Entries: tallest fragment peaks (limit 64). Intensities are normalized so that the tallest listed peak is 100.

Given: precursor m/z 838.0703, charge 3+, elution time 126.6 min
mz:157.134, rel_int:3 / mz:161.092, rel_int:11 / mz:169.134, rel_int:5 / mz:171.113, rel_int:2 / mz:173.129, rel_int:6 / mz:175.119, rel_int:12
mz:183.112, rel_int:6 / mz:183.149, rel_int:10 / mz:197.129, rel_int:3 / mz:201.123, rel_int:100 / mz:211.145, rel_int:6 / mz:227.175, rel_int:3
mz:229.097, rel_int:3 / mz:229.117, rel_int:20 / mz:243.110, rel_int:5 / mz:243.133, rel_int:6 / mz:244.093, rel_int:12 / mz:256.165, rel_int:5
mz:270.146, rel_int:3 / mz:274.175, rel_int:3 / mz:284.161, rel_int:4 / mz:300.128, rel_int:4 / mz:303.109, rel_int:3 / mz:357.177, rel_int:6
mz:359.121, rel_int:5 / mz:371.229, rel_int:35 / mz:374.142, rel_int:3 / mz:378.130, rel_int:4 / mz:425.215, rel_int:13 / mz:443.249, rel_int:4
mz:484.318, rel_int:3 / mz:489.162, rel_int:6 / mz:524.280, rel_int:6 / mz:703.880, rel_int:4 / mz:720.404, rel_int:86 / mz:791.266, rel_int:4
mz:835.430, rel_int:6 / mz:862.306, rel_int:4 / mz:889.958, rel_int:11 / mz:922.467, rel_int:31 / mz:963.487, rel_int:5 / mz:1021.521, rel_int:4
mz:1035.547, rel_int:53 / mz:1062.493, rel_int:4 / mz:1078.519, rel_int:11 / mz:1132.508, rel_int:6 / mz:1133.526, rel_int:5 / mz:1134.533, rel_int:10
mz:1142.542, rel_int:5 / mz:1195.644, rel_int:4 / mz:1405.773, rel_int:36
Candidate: DLQDDYM[Oxidation]NGAPLKISDPVVSYR
Probability: 90%
Modified residues: oxidation on M7
Molecular formula: C109H170N28O38S
Theoretical neutral mass: 2511.1952 Da
Precursor mass error: -2.4 ppm
Intensity explained: 66%
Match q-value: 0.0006
Precursor neutral mass: 2511.189 Da
Order not shown by the fragments: D1-L2, Y6-K13, P17-V18, S20-Y21
Peak assignments: 175.119 (y1), 425.215 (y3), 524.280 (y4), 720.404 (y6), 835.430 (y7), 922.467 (y8), 1035.547 (y9), 963.487 (y17(2+)), 1078.519 (y19(2+)), 1142.542 (y20(2+)), 229.117 (b2), 357.177 (b3), 201.123 (a2), 169.134 (internal PV-CO), 183.149 (internal PL-CO), 197.129 (internal PV), 211.145 (internal PL), 243.110 (internal NGA), 244.093 (internal QD), 359.121 (internal QDD)

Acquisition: Digestion was done with trypsin. The peptides were measured on Q Exactive.